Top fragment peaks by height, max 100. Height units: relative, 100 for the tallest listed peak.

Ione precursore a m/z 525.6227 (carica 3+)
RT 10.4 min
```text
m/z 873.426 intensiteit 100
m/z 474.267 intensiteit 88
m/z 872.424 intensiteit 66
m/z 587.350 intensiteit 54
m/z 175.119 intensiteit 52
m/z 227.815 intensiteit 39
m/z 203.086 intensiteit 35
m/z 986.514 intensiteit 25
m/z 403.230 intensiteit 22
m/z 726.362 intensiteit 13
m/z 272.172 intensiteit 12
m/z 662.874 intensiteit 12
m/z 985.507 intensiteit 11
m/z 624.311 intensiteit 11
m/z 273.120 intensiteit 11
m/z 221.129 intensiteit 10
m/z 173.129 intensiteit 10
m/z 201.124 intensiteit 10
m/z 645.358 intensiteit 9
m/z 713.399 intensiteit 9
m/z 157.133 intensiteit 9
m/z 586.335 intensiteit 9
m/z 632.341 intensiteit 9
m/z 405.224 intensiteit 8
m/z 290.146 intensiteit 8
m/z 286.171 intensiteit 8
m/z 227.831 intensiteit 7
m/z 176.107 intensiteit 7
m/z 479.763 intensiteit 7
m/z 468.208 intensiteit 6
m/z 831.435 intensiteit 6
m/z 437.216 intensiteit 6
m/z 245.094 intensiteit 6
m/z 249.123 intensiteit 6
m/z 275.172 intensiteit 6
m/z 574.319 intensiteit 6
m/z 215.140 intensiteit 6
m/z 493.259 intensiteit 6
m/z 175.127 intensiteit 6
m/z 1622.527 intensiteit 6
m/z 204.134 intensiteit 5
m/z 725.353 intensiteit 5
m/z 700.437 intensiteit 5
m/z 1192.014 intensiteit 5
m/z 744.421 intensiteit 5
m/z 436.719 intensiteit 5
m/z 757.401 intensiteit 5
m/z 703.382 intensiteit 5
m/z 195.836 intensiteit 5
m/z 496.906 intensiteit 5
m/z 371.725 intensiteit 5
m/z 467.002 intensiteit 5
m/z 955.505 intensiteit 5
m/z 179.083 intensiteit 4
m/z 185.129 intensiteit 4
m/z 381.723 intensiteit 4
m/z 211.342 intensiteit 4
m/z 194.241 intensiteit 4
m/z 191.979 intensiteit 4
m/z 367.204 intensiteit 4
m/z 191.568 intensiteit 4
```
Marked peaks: 645.358 is y7; 632.341 is b6; 831.435 is b8; 275.172 is y3; 574.319 is y6; 204.134 is y2; 744.421 is y8; 703.382 is b7
Candidate peptides:
  KSTPFAAQVAAEVAGK (confidence 0.90)
Precursor mass error: -0.1 ppm
Cleavages seen: 7 of 15
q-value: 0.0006
Measured neutral mass: 1573.846 Da
Order not shown by the fragments: K1-A6, A11-V13, G15-K16

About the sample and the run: Proteins were subjected to digestion with trypsin. Data acquired on Orbitrap Exploris 240.